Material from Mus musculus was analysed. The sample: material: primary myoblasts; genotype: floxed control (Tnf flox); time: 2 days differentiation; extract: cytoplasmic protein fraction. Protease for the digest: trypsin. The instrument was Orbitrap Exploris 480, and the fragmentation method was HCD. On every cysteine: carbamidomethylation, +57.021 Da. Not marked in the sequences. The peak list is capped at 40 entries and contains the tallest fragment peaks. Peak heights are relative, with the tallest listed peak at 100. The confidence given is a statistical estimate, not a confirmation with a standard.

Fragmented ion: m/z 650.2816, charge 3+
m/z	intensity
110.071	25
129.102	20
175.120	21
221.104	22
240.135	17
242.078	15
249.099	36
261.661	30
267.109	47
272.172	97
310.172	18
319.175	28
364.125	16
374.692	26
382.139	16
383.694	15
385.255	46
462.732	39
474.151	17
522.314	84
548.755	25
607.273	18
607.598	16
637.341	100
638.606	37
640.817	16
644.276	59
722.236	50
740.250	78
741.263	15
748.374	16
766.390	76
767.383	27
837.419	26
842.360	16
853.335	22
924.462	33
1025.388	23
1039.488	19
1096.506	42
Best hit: EHDNEDLGDSAEN[+0.9840]HLPR
Confidence: 99%
Mods: deamidation on N13
Elemental formula: C78H117N25O34
Theoretical neutral mass: 1947.8195 Da
Mass error: +1.8 ppm
Share of listed intensity explained: 82%
Bonds covered: 13 of 16
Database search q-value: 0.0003
Measured neutral mass: 1947.823 Da
Order taken from the database: E1-H2, N4-D6
Ions assigned:
637.341 → y5+
272.172 → y2+
522.314 → y4+
740.250 → b6+
766.390 → y6+
644.276 → prec-H2O+++
722.236 → b6-H2O+
267.109 → b2+
385.255 → y3+
1096.506 → y10+
462.732 → y8++
249.099 → b2-H2O+
924.462 → y8+
261.661 → y4++
319.175 → y5++
837.419 → y7+
374.692 → y6-H2O++
110.071 → immonium H
548.755 → y10++
1025.388 → b9+
853.335 → b7+
175.120 → y1+
1039.488 → y9+
474.151 → internal DNED
364.125 → b3-H2O+
382.139 → b3+
748.374 → y6-H2O+
383.694 → y6++